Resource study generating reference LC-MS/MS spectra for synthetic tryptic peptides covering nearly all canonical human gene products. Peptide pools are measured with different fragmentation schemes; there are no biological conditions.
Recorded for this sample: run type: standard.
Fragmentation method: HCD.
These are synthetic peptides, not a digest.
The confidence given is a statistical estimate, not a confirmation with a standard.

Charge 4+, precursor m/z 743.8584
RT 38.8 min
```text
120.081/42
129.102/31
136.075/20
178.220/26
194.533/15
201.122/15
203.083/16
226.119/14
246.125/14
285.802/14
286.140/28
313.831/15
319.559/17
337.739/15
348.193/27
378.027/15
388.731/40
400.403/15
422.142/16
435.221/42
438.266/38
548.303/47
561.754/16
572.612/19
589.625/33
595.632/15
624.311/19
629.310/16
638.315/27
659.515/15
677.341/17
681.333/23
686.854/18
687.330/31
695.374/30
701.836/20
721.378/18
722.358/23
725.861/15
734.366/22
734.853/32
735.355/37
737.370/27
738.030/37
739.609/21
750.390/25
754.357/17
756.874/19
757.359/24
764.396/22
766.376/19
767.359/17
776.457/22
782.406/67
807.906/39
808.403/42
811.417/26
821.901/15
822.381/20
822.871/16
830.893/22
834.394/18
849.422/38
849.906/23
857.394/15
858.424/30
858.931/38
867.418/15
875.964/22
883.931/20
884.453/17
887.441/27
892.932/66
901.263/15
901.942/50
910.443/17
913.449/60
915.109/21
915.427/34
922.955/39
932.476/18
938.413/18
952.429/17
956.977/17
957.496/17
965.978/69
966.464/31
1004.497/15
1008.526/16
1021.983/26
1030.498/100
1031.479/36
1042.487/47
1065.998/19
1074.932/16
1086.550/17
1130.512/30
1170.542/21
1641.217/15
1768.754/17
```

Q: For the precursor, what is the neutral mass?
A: A neutral mass of 2971.404 Da follows from (m/z − 1.00728) × 4.

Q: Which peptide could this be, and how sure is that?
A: HRNLAALVSEDHGVDTSQEMSFLSSNK 0.99

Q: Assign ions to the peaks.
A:
- 120.081: F immonium
- 129.102: y1-H2O
- 201.122: internal LS
- 348.193: y3
- 388.731: b7++
- 435.221: y4
- 438.266: b8++
- 548.303: y5
- 572.612: b16+++
- 687.330: b19+++
- 695.374: y6
- 739.609: precursor-NH3++++
- 750.390: b14++
- 764.396: y7-H2O
- 776.457: b7
- 782.406: y7
- 807.906: b15++
- 808.403: b15++ 13C
- 849.422: b16-H2O++
- 849.906: b16-NH3++
- 858.424: b16++
- 858.931: b16++ 13C
- 892.932: b17-H2O++
- 901.942: b17++
- 913.449: y8
- 956.977: b18-H2O++
- 965.978: b18++
- 1021.983: b19-NH3++
- 1030.498: b19++
- 1042.487: y9
- 1130.512: b21-H2O++
- 1170.542: y10